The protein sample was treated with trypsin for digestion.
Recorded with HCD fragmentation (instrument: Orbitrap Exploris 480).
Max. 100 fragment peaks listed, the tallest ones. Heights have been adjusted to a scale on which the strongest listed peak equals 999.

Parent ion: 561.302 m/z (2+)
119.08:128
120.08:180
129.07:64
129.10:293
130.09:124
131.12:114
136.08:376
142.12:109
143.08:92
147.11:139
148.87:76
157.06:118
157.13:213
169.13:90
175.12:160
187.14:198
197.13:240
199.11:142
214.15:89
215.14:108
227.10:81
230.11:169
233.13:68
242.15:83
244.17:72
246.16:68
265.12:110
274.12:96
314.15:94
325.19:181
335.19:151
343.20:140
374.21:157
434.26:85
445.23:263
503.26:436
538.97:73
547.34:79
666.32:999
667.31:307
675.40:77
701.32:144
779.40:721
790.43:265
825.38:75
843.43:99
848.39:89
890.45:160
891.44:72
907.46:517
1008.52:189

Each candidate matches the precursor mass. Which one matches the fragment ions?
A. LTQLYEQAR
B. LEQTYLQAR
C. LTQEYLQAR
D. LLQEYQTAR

Best fit: A

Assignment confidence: 99%
Fragment annotation:
175.12 → y1
246.16 → y2
374.21 → y3
503.26 → y4
666.32 → y5
779.40 → y6
907.46 → y7
1008.52 → y8
215.14 → b2
343.20 → b3
445.23 → y7-H2O++
197.13 → b2-H2O
325.19 → b3-H2O
187.14 → a2
214.15 → int(QL-CO)
230.11 → int(TQ)
242.15 → int(QL)
136.08 → imm Y